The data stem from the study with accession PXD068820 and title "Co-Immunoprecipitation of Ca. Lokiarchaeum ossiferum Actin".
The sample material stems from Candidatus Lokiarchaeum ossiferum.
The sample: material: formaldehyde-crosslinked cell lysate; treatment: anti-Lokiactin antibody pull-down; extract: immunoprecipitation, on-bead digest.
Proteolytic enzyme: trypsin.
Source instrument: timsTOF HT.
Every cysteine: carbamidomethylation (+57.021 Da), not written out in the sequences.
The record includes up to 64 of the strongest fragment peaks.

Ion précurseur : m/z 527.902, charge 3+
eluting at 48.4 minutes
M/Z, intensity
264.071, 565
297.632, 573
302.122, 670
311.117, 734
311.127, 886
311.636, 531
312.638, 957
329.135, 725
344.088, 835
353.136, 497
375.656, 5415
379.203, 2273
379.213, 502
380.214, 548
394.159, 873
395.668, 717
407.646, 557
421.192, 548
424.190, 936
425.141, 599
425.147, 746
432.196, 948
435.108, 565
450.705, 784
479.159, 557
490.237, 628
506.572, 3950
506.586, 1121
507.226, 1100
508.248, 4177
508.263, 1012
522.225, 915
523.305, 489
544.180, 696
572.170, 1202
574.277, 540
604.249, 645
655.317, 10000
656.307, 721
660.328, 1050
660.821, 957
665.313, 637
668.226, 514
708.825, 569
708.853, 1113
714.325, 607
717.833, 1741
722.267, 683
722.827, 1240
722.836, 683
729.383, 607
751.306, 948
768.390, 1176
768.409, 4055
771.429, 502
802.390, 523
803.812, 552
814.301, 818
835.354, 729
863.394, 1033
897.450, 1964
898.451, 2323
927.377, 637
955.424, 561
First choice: M[Oxidation]DDGHLEIFEGFR
Estimated probability: 99%
Molecular formula: C69H100N18O23S
Theoretical neutral mass: 1580.6929 Da
From protein: Glutamate dehydrogenase (NEF87_004432, A0ABY6HZ48)
Residues: 47-59
Order not fixed by the main ion series: D3-H5, G11-R13
Peak assignments: 655.317: y5, 508.248: y4, 768.409: y6, 506.572: precursor-CH4SO(3+), 897.450: y7, 717.833: y12(2+), 572.170: b5, 660.328: y11(2+), 522.225: precursor-NH3(3+), 814.301: b7, 544.180: a5, 927.377: b8, 490.237: y4-H2O, 425.141: DDGH internal, 708.825: y12-H2O(2+), 379.213: y3